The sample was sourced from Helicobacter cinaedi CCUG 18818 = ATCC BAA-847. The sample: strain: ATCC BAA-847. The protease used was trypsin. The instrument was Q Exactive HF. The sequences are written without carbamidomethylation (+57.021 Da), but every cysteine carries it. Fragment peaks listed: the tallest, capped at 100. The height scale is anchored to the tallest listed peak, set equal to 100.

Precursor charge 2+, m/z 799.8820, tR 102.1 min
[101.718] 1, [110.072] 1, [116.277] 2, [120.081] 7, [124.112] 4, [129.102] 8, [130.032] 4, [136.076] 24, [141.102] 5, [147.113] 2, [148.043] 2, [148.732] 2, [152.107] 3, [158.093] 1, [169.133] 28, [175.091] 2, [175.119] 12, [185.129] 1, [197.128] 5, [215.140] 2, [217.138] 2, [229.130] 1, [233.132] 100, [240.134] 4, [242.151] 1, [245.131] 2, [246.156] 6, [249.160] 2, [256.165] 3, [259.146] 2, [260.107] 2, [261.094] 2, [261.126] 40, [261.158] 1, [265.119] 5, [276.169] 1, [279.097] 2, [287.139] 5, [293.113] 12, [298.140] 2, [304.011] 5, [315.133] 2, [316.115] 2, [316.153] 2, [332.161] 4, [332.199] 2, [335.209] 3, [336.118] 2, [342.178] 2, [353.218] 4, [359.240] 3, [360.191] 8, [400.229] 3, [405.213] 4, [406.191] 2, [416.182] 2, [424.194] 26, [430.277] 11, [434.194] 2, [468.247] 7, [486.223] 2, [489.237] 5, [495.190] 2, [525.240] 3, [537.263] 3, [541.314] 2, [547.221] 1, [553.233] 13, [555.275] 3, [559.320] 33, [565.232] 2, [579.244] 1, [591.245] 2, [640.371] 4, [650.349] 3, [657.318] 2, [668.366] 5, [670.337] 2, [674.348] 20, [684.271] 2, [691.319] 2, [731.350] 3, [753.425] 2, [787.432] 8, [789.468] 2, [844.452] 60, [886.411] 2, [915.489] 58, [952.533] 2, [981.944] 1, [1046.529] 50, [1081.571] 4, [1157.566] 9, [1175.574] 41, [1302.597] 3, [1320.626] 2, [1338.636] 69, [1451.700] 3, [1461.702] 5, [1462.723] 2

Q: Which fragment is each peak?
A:
mz,ion
175.12,y1
246.16,y2
359.24,y3
430.28,y4
559.32,y5
674.35,y6
787.43,y7
844.45,y8
915.49,y9
1046.53,y10
1175.57,y11
1338.64,y12
261.13,b2
424.19,b3
553.23,b4
684.27,b5
158.09,y1-NH3
229.13,y2-NH3
541.31,y5-H2O
657.32,y6-NH3
1157.57,y11-H2O
1320.63,y12-H2O
197.13,b2-CH4SO
360.19,b3-CH4SO
489.24,b4-CH4SO
233.13,a2
525.24,a4
185.13,internal-AL
242.15,internal-AGI
256.17,internal-ALA
260.11,internal-MAG
265.12,internal-YE-CO
293.11,internal-YE
316.12,internal-DEA
495.19,internal-YEMA
136.08,Y immonium

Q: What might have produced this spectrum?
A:
- M[Oxidation]IYEMAGIDEALAR	firm

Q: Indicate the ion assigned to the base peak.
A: m/z 233.132 represents a2, namely the first 2 residues (MI), charge 1+, minus CO.